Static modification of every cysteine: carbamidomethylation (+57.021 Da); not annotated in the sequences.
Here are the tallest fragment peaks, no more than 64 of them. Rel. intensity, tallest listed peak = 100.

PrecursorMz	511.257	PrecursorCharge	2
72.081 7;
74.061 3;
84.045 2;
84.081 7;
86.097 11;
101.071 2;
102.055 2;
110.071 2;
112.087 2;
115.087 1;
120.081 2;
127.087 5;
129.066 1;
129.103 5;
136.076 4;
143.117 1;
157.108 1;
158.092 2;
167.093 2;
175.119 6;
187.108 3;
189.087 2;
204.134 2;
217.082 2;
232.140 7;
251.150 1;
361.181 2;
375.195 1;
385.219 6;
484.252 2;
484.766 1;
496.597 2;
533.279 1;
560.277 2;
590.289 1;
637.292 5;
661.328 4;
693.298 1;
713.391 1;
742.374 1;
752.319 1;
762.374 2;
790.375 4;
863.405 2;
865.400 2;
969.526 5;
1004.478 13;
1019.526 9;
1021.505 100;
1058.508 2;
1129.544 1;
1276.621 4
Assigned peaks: precursor at 1021.505, imm(L/I) at 86.097, y2 at 232.140, y1 at 175.119, b3 at 385.219, y5 at 637.292, b6 at 790.375, b5 at 661.328, imm(E) at 102.055, y1-NH3 at 158.092, y3 at 361.181, imm(F) at 120.081, imm(E-H2O) at 84.045, y7 at 865.400, imm(R-NH3) at 112.087, a6 at 762.374, y6 at 752.319, y1-H2O at 157.108
ID: RLDFEEGR (prob. 99%)
Formula: C43H68N14O15
Theoretical neutral mass: 1020.4989 Da
Cleavages seen: 6 of 7
From protein: Lactoylglutathione lyase (gloA, Q9HU72)
Organism: Pseudomonas aeruginosa
Observed mass: 1020.499 Da
Order taken from the database: F4-E5

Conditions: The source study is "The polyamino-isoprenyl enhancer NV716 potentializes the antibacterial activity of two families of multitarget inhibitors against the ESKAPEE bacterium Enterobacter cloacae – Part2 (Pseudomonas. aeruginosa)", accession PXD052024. The biological material was derived from Pseudomonas aeruginosa BWHPSA046. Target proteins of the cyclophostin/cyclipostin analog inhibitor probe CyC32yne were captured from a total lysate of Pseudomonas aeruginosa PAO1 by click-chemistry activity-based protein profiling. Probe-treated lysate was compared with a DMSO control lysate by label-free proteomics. Sample details: strain: PAO1; material: total cell lysate; extract: streptavidin enrichment of desthiobiotin-clicked proteins. The protease here was trypsin. Instrument | Q Exactive Plus. Note that fragments of known charge are reported as if singly charged.